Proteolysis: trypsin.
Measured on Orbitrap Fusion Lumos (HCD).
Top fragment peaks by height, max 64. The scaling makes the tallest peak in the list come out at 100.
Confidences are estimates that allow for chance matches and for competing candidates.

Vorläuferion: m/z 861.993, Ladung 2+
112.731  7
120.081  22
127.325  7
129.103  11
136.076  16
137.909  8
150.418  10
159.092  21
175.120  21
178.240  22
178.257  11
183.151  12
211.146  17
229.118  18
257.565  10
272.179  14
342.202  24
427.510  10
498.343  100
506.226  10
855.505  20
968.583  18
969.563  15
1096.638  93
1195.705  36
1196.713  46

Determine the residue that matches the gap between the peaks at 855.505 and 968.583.
The interval measures 113.078 and matches leucine or isoleucine (L/I), residue mass 113.084.

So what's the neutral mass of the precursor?
1721.971 Da, i.e. (m/z − 1.00728) × 2.

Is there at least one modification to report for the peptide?
Negative.

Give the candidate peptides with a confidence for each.
IDLWVGALLEDPIIR, 0.99

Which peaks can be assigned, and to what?
ion	m/z
imm(W)	159.092
y1	175.120
int PI-CO	183.151
int PI	211.146
b2	229.118
b3	342.202
y4	498.343
y7	855.505
y8	968.583
y10	1096.638
y11	1195.705
y11 13C	1196.713

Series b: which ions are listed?
b2 and b3.